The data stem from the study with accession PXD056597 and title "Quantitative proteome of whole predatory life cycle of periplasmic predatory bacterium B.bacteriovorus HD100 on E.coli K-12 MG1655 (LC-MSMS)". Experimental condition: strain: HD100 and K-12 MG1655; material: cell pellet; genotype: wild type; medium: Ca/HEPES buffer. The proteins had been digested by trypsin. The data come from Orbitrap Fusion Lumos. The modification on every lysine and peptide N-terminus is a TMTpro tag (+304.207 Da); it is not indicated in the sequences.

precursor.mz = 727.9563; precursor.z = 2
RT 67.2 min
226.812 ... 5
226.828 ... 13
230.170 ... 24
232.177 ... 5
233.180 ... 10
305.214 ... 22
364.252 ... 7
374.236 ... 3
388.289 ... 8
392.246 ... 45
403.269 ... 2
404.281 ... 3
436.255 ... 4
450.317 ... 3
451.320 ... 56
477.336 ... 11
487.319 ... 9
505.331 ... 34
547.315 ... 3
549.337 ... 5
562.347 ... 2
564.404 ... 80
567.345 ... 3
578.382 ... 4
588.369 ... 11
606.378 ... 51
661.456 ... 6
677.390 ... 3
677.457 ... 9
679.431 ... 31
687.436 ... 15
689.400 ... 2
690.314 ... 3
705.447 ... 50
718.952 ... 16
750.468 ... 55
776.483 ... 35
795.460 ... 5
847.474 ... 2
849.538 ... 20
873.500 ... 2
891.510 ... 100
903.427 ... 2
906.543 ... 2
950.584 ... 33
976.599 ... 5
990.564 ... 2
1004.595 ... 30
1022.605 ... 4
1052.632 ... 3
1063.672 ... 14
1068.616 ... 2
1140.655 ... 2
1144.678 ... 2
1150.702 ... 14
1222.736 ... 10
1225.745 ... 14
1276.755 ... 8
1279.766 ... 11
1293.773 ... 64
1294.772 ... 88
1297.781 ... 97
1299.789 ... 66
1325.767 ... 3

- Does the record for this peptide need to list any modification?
  None.

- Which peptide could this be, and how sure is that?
  SITVADLK
How sure: high, 99%
Other candidates: none

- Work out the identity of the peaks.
  m/z 451.32: y1
m/z 564.40: y2
m/z 679.43: y3
m/z 750.47: y4
m/z 849.54: y5
m/z 950.58: y6
m/z 1063.67: y7
m/z 392.25: b1
m/z 505.33: b2
m/z 606.38: b3
m/z 705.45: b4
m/z 776.48: b5
m/z 891.51: b6
m/z 1004.60: b7
m/z 487.32: b2-18
m/z 588.37: b3-18
m/z 687.44: b4-18
m/z 873.50: b6-18
m/z 364.25: a1
m/z 477.34: a2
m/z 578.38: a3
m/z 976.60: a7
m/z 718.95: precursor-18^2+
m/z 305.21: whole tag

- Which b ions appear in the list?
  b1, b2, b3, b4, b5, b6 and b7.